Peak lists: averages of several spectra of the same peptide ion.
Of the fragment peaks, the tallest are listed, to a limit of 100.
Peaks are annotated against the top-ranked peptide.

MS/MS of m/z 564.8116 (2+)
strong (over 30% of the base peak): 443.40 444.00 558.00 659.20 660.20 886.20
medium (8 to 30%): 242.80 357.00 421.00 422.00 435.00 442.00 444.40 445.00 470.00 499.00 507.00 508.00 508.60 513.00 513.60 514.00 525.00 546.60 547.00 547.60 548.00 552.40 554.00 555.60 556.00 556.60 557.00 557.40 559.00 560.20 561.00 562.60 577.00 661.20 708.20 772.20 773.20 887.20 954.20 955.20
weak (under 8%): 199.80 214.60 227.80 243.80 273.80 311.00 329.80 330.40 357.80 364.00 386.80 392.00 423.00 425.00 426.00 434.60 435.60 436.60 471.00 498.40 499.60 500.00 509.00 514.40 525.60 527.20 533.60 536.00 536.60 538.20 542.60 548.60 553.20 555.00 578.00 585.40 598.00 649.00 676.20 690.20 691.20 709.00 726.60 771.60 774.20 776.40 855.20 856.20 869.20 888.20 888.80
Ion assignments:
ion	m/z
y3 +FVR	421.00
y4 +H	558.00
y5 +T	659.20
y6 +I	772.20
y7 +N	886.20
y7^2+	443.40
y8^2+ +E	508.00
b2 +LE	242.80
b3 +N	357.00
b4 +I	470.00
b6 +TH	708.20
b7 +F	855.20
b8 +V	954.20
y7-NH3	869.20
b5-NH3	554.00
b6-H2O	690.20
precursor-H2O^2+	555.60
y3 M+1	422.00
y4 M+1	559.00
y5 M+1	660.20
y6 M+1	773.20
y7 M+1	887.20
b8 M+1	955.20
Top candidate: LENITHFVR
Est. probability: 99%
Chemical formula: C51H81N15O14
Calculated monoisotopic mass: 1127.6087 Da
Order not fixed by the main ion series: none

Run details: Sampled organism(s): Danio rerio. Ions fragmented via CID. Fragment masses are of low resolution, good to about 0.5 m/z.